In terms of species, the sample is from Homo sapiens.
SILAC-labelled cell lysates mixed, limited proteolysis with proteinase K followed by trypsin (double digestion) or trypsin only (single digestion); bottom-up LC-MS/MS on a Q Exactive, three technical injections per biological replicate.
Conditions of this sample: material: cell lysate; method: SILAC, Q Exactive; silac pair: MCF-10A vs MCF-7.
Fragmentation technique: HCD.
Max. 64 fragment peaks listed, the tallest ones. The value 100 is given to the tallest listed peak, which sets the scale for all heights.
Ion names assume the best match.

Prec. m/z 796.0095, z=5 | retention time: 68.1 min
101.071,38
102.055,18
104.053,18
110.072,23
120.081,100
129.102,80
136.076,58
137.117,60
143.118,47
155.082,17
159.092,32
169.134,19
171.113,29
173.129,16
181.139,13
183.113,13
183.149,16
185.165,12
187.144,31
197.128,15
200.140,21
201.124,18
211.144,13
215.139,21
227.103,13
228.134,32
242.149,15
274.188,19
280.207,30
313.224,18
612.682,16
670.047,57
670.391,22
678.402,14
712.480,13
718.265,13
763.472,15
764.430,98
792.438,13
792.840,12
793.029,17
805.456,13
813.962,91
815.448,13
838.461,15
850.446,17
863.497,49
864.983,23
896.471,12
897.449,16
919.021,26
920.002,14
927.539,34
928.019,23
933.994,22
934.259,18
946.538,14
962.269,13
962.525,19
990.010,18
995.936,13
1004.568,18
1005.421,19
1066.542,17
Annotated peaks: 712.480 -> y6, 678.402 -> y12^2, 764.430 -> y14^2, 813.962 -> y15^2, 863.497 -> y16^2, 927.539 -> y17^2, 718.265 -> b6, 129.102 -> y1-18, 200.140 -> y2-18, 201.124 -> y2-17, 313.224 -> y3-18, 805.456 -> y15-17^2, 919.021 -> y17-17^2, 995.936 -> b18-18^2, 242.149 -> int. AGI, 101.071 -> immonium Q, 120.081 -> immonium F, 159.092 -> immonium W
Ranked matches:
  PFDQDDWGAWQKFTASAGIQVVGDDLTVTNPKRIAK with an M+1 precursor (0.60)
Neutral mass: 3975.011 Da (M+1 peak)